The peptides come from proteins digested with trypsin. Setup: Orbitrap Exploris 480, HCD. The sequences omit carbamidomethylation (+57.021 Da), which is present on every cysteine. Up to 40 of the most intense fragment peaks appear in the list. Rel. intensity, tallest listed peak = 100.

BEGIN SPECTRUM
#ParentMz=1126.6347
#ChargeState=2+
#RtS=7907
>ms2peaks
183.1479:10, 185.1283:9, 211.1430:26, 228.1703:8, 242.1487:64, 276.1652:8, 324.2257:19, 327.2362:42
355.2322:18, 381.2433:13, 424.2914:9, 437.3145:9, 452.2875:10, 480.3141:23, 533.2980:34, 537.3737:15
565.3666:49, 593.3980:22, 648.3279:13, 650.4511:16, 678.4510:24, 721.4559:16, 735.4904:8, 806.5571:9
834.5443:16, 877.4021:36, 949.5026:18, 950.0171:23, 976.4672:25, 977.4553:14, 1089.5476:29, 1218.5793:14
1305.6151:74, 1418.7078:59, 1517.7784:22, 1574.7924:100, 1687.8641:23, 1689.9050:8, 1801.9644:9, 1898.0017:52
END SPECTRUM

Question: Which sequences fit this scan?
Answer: LAGLPLIGVISELVNDDGTVTR (0.99)

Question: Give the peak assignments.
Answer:
  183.1479 internal-LP-CO
  185.1283 b2
  211.1430 internal-LP
  242.1487 b3
  276.1652 y2
  324.2257 internal-LPL
  327.2362 a4
  355.2322 b4
  424.2914 a5
  452.2875 b5
  480.3141 internal-PLIGV
  533.2980 y5
  537.3737 a6
  565.3666 b6
  593.3980 internal-PLIGVI
  648.3279 y6
  678.4510 b7
  735.4904 b8
  834.5443 b9
  877.4021 y8
  949.5026 y18²⁺
  976.4672 y9
  1089.5476 y10
  1218.5793 y11
  1305.6151 y12
  1418.7078 y13
  1517.7784 y14
  1574.7924 y15
  1687.8641 y16
  1898.0017 y18

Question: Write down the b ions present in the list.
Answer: b2, b3, b4, b5, b6, b7, b8 and b9.